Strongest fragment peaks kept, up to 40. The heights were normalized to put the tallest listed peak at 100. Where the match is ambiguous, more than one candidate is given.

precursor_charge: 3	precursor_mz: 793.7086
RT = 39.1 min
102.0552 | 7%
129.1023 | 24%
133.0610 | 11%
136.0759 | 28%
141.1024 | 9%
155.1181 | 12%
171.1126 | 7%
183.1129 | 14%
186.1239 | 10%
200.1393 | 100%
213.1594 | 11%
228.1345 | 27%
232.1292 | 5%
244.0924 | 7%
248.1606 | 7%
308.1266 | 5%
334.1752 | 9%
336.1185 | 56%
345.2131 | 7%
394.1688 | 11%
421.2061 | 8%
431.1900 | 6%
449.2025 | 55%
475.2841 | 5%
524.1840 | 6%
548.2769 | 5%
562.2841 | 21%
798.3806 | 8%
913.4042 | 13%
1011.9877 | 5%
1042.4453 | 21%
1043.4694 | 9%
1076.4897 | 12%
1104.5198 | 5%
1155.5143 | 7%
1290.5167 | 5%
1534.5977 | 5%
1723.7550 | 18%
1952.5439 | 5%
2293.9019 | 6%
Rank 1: NIENGKPLNEDIEDYC[Carbamidomethyl]NITK (highly likely, 90%)
Mass error: -0.9 ppm
Explained intensity: 51%
Cleavages seen: 9 of 19
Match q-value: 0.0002
Order not shown by the fragments: N1-I2, N4-K6, P7-D11, Y15-C16, N17-I18, T19-K20
Peak labels:
a2: 200.1393
Imm-Y: 136.0759
b2: 228.1345
y1-H2O: 129.1023
y8: 1042.4453
y14: 1723.7550
y7: 913.4042
y18++: 1076.4897
int GK: 186.1239
y6: 798.3806
y9: 1155.5143
int EN: 244.0924
y2: 248.1606
Imm-E: 102.0552
y17++: 1011.9877
y4: 475.2841

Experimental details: The digestion used trypsin. Acquisition: HCD on Q Exactive HF.